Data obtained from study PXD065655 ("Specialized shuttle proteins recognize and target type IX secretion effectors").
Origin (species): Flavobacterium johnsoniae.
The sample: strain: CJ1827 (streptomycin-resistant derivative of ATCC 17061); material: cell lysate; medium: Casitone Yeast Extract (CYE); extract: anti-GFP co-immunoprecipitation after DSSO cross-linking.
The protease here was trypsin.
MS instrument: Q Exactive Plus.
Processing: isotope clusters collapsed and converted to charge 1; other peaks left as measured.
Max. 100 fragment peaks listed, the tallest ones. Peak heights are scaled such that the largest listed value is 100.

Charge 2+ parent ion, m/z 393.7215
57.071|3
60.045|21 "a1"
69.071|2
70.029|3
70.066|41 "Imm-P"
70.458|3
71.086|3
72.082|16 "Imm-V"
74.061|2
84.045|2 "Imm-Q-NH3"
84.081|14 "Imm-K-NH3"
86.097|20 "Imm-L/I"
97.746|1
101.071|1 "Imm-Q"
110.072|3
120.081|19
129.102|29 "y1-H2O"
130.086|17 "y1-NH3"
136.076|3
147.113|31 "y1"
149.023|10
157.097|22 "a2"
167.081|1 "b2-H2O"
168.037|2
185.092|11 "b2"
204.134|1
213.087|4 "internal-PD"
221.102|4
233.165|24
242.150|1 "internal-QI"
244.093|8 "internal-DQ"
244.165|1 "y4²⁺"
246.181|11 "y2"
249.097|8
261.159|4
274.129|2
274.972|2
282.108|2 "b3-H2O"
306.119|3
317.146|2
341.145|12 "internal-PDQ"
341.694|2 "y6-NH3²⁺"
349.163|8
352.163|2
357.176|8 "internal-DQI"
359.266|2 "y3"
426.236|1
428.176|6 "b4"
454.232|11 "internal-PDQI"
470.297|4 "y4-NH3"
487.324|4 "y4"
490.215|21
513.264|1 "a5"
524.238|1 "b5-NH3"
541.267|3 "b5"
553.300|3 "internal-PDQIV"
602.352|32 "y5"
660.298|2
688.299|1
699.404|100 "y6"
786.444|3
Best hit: SPDQIVK
Match confidence: 99%
Elemental formula: C34H59N9O12
Calculated monoisotopic mass: 785.4283 Da
Precursor error: +0.2 ppm
Share of listed intensity explained: 76%
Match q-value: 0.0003
Neutral mass: 785.428 Da